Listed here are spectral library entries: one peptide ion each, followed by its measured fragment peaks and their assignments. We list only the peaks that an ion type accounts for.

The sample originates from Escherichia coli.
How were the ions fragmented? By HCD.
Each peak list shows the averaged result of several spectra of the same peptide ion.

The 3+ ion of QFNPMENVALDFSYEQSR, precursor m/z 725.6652
#1 157.133 10.8 [internal AL-CO]
#2 175.119 22.6 [y1]
#3 185.128 11.6 [internal AL]
#4 235.107 16.7 [internal FS]
#5 244.092 12.0 [internal EN]
#6 262.150 10.8 [y2]
#7 276.133 13.3 [b2]
#8 300.156 13.5 [internal ALD]
#9 358.142 13.8 [internal PME]
#10 390.210 18.6 [y3]
#11 470.203 10.6 [b4-NH3]
#12 519.252 32.7 [y4]
#13 571.253 13.7 [internal PMENV]
#14 618.270 17.6 [b5]
#15 682.315 61.0 [y5]
#16 747.310 22.6 [b6]
#17 769.346 100.0 [y6]
#18 843.340 14.2 [b7-H2O]
#19 844.330 25.3 [b7-NH3]
#20 861.354 51.5 [b7]
#21 916.414 84.4 [y7]
#22 943.393 22.9 [b8-NH3]
#23 960.418 12.3 [b8]
#24 1014.432 17.7 [b9-NH3]
#25 1215.563 42.5 [y10]
Probability correct: 0.99

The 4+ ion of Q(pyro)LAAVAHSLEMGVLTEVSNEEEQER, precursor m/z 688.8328
#1 197.129 32.3 [a2]
#2 201.123 13.8 [internal SL]
#3 213.087 8.7 [internal TE-H2O]
#4 215.139 19.9 [internal LT]
#5 231.098 31.0 [internal TE]
#6 244.093 11.9 [internal NE]
#7 268.166 16.2 [a3]
#8 270.181 16.5 [internal GVL]
#9 296.161 42.1 [b3]
#10 304.162 19.7 [y2]
#11 339.203 8.2 [a4]
#12 350.172 12.7 [b4-NH3]
#13 367.198 44.5 [b4]
#14 432.220 30.8 [y3]
#15 466.268 17.0 [b5]
#16 561.262 50.4 [y4]
#17 596.299 21.0 [b12^2]
#18 637.327 8.1 [b13-NH3^2]
#19 761.397 18.2 [b8]
#20 801.343 11.8 [y6-H2O]
#21 819.343 35.8 [y6]
#22 856.465 12.5 [b9-H2O]
#23 874.476 23.0 [b9]
#24 933.388 37.6 [y7]
#25 1002.417 11.5 [y8-H2O]
#26 1020.423 100.0 [y8]
#27 1102.474 15.0 [y9-NH3]
#28 1119.495 34.4 [y9]
#29 1134.560 20.4 [b11]
#30 1135.579 9.4 [b11 iso1]
#31 1191.583 73.3 [b12]
#32 1248.532 18.2 [y10]
#33 1249.552 10.8 [y10 iso1]
#34 1290.651 37.9 [b13]
#35 1349.586 16.9 [y11]
Probability correct: 0.99

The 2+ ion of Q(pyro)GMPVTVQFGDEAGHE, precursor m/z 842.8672
#1 120.081 79.6 [immonium F]
#2 285.119 65.6 [y2]
#3 342.140 62.1 [y3]
#4 369.160 45.9 [a4]
#5 397.155 92.9 [b4]
#6 413.178 53.0 [y4]
#7 468.229 75.8 [a5]
#8 496.224 40.7 [b5]
#9 542.221 27.6 [y5]
#10 579.261 79.9 [b6-H2O]
#11 597.270 27.3 [b6]
#12 714.273 69.2 [y7]
#13 861.335 64.0 [y8]
#14 971.383 36.0 [y9-H2O]
#15 972.373 100.0 [y9-NH3]
#16 989.402 29.6 [y9]
#17 1088.465 35.1 [y10]
#18 1189.518 80.8 [y11]
Probability correct: 0.99

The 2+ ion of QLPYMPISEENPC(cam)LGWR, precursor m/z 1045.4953
#1 175.119 10.1 [y1]
#2 214.155 30.4 [a2]
#3 224.139 13.6 [b2-H2O]
#4 233.128 39.9 [internal PY-CO]
#5 242.150 13.0 [b2]
#6 261.123 72.0 [internal PY]
#7 322.176 15.7 [b3-NH3]
#8 339.202 5.3 [b3]
#9 418.219 9.5 [y3]
#10 484.254 4.7 [b4-H2O]
#11 485.238 16.4 [b4-NH3]
#12 502.266 4.4 [b4]
#13 633.305 5.3 [b5]
#14 788.386 19.5 [y6]
#15 902.429 10.1 [y7]
#16 1031.471 8.1 [y8]
#17 1160.513 6.6 [y9]
#18 1247.544 22.8 [y10]
#19 1360.627 4.3 [y11]
#20 1457.683 100.0 [y12]
#21 1588.722 10.7 [y13]
#22 1848.839 19.6 [y15]
Probability correct: 0.99